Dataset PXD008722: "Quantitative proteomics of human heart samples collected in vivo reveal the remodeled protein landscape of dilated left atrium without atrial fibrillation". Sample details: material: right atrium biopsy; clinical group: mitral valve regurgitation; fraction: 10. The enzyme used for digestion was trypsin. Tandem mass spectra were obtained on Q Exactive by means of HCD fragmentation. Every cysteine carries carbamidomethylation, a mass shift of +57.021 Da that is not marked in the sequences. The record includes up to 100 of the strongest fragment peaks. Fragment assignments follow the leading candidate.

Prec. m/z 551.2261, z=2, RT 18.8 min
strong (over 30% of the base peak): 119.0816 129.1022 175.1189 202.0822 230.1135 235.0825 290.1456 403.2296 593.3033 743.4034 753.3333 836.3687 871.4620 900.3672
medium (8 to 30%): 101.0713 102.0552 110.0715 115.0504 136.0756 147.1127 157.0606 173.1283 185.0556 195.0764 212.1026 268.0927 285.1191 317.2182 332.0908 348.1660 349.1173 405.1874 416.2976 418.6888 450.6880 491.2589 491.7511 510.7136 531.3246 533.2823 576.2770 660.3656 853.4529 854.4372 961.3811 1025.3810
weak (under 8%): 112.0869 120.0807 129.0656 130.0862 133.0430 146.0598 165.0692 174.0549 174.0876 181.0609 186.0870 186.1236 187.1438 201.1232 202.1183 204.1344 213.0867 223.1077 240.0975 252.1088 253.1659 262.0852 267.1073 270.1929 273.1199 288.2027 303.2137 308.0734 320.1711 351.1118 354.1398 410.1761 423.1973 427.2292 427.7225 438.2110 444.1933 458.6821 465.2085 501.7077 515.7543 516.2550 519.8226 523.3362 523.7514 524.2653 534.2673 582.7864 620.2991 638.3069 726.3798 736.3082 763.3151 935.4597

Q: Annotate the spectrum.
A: 112.0869 immonium R-NH3, 133.0430 immonium C(cam), 174.0876 a(2), 185.0556 b(2)-NH3, 202.0822 b(2), 273.1199 y(2)-NH3, 285.1191 b(3)-CH4SO, 290.1456 y(2), 332.0908 b(3)-NH3, 349.1173 b(3), 403.2296 y(3), 418.6888 y(6)-CH4SO++, 450.6880 y(6)++, 576.2770 y(4)-NH3, 593.3033 y(4), 620.2991 int(CW(kyn)LR), 736.3082 y(5)-NH3, 753.3333 y(5), 836.3687 y(6)-CH4SO, 900.3672 y(6)

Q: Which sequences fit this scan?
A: SNM(ox)CW(kyn)LRD, probability 0.90